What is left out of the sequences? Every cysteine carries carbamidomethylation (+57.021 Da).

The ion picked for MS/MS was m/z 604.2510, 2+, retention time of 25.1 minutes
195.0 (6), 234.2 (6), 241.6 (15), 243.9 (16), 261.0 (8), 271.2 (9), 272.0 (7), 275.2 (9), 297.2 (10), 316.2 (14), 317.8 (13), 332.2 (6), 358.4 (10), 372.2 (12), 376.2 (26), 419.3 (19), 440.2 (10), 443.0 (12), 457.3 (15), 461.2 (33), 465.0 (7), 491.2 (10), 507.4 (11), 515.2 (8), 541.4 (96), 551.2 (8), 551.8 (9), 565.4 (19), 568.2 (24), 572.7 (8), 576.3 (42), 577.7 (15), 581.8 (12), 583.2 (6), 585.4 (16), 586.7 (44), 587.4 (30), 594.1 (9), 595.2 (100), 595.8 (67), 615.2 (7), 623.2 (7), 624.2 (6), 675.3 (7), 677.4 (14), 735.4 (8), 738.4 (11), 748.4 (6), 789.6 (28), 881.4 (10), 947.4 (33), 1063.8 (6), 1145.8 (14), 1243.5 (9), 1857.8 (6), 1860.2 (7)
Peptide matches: {"MEGTNVDEGQK": "confident"}
Modifications: none
Chemical formula: C47H78N14O21S
Theoretical neutral mass: 1206.5187 Da
Backbone bonds with an ion: 7 of 10
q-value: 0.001
Source protein: Succinate--CoA ligase [ADP-forming] subunit beta (sucC2, A0A975GQF9)
Residues: 349-359
Order not shown by the fragments: M1-E2, G3-T4, Q10-K11
Identified fragments:
* 261.0 = b2+
* 275.2 = y2+
* 332.2 = y3+
* 419.3 = b4+
* 461.2 = y4+
* 515.2 = b5-H2O+
* 576.3 = y5+
* 595.2 = precursor-H2O++
* 615.2 = b6-NH3+
* 675.3 = y6+
* 789.6 = y7+
* 947.4 = y9+

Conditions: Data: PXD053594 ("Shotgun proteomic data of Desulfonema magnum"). Derived from Desulfonema magnum str. Montpellier. Protease used: trypsin. MS instrument: Bruker Daltonics amaZon series. The fragment scans are low resolution (about ±0.5 m/z).